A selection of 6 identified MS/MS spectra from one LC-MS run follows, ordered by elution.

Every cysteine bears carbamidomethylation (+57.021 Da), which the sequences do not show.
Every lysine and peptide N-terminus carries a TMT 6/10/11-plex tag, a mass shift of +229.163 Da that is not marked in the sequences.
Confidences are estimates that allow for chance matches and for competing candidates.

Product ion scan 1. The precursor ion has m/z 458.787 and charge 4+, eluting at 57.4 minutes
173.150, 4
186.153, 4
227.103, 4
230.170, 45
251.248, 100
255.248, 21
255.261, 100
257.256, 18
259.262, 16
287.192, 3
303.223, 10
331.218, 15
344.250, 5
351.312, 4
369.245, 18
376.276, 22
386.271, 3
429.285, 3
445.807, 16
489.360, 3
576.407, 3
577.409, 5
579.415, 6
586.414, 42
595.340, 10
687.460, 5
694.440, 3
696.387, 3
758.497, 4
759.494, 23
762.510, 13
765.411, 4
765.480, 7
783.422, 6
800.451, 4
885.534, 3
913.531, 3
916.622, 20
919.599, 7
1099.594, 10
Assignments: y(1) +K = 376.276, y(4) +ADK = 919.599, b(1) +R = 386.271, b(5) = 800.451, b(6) +L = 913.531, b(8) +AD = 1099.594, b(3)-NH3 = 595.340, b(4)-NH3 = 696.387, b(5)-NH3 = 783.422, a(6) = 885.534, intact tag = 230.170
Hits:
- RPETSLADKK: 0.90
Calculated monoisotopic mass: 1831.1136 Da

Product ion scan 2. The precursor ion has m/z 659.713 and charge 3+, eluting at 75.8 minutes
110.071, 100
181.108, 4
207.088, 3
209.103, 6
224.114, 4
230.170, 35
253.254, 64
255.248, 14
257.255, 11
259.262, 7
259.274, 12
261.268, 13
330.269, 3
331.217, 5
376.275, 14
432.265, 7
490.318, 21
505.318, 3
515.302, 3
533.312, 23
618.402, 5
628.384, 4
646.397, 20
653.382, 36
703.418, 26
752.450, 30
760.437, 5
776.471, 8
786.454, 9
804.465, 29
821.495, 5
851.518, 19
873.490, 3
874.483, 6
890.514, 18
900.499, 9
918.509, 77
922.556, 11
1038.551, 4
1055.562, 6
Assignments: y(1) +K = 376.275, y(2) +N = 490.318, y(3) +Y = 653.382, y(4) +V = 752.450, y(5) +V = 851.518, y(6) +A = 922.556, b(1) +T = 331.217, b(2) +T = 432.265, b(3) +T = 533.312, b(4) +L = 646.397, b(5) +G = 703.418, b(6) +T = 804.465, b(7) +N = 918.509, b(8) +H = 1055.562, b(3)-H2O = 515.302, b(4)-H2O = 628.384, b(6)-H2O = 786.454, b(7)-H2O = 900.499, b(8)-NH3 = 1038.551, a(3) = 505.318, a(4) = 618.402, a(6) = 776.471, a(7) = 890.514, int HA-CO = 181.108, int HA = 209.103, imm. H = 110.071, intact tag = 230.170
Hits:
- TTTLGTNHAVVYNK: 0.99
Calculated monoisotopic mass: 1976.1097 Da

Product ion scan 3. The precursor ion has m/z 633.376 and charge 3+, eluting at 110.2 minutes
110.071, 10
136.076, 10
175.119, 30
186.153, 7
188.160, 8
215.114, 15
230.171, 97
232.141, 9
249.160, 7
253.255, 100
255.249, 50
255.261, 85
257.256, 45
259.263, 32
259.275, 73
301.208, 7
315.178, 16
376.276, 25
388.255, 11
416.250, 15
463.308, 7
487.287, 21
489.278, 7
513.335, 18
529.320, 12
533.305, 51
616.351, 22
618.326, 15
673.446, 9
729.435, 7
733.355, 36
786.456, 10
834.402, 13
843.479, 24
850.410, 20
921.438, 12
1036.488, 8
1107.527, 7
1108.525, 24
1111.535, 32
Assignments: y(1) +K = 376.276, y(2) +H = 513.335, b(1) +A = 301.208, b(3) +VE = 529.320, b(4) +S = 616.351, b(5) +L = 729.435, b(6) +G = 786.456, b(7) +G = 843.479, imm. H = 110.071, intact tag = 230.171
Hits:
- AVESLGGLSTQLHK: 0.90
Calculated monoisotopic mass: 1897.1039 Da | From protein: long-chain-fatty-acid--CoA ligase (MGAL_10B058556, A0A8B6EWM2)

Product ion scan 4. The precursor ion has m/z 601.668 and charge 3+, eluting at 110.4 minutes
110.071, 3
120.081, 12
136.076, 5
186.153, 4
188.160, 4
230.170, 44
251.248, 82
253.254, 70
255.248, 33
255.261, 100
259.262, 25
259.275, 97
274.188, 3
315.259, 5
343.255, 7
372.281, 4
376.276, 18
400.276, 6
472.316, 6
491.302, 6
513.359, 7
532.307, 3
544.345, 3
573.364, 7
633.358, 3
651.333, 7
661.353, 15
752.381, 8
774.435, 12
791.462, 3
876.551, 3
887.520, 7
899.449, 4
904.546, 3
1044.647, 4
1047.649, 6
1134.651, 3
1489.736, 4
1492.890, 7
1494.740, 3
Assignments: y(1) +K = 376.276, y(2) +D = 491.302, y(3) +C = 651.333, y(4) +T = 752.381, y(5) +F = 899.449, b(4) = 791.462, b(5) +L = 904.546, b(2)-NH3 = 532.307, b(3)-NH3 = 661.353, b(4)-NH3 = 774.435, b(5)-NH3 = 887.520, b(7)-H2O = 1134.651, a(5) = 876.551, imm. F = 120.081, imm. Y = 136.076, intact tag = 230.170
Hits:
- YRELLFTCDK: 0.99
Calculated monoisotopic mass: 1801.9802 Da

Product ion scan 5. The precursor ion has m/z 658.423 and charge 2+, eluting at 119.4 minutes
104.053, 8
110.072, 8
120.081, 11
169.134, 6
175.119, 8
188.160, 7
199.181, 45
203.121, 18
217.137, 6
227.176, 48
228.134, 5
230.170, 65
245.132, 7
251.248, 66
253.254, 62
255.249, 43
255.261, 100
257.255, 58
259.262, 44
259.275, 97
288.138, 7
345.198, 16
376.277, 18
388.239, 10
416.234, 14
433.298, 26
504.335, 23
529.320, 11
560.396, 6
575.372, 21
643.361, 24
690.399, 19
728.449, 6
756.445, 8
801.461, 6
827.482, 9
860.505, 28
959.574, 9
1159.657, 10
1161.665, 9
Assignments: y(1) +K = 376.277, y(3) +AI = 560.396, b(1) +D = 345.198, b(2) +A = 416.234, b(3) +L = 529.320, b(4) +N = 643.361, b(5) +L = 756.445, b(6) +A = 827.482, a(2) = 388.239, a(5) = 728.449, intact tag = 230.170
Hits:
- DALNLAIK: 0.85
- something else: 0.15
Calculated monoisotopic mass: 1314.8277 Da

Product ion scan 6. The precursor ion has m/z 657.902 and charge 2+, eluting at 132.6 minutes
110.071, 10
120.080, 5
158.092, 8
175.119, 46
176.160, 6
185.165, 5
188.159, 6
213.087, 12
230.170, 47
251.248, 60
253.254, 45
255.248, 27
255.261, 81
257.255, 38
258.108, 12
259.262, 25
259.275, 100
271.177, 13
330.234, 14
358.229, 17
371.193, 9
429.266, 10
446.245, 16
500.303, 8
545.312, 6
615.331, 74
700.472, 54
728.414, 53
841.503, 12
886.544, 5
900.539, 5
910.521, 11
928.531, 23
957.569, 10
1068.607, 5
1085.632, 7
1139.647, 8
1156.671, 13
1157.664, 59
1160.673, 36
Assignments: y(1) +R = 175.119, y(6) = 700.472, y(8) +AD = 886.544, y(9) +A = 957.569, b(1) +Q = 358.229, b(2) +A = 429.266, b(3) +A = 500.303, b(4) +D = 615.331, b(5) +L = 728.414, b(6) +I = 841.503, b(7) +S = 928.531, y(1)-NH3 = 158.092, y(2)-NH3 = 271.177, b(7)-H2O = 910.521, a(1) = 330.234, a(7) = 900.539, int AAD = 258.108, int AADL = 371.193, intact tag = 230.170
Hits:
- QAADLISVLR: 0.99
Calculated monoisotopic mass: 1313.7870 Da

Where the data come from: Sample: Mytilus galloprovincialis. Recorded for this sample: run type: fraction series; material: hemocytes; tmt mix: 5 control and 5 Vibrio splendidus infected pools; fraction: high pH fraction 6. The proteins underwent trypsin digestion. The instrument was LTQ Orbitrap Elite.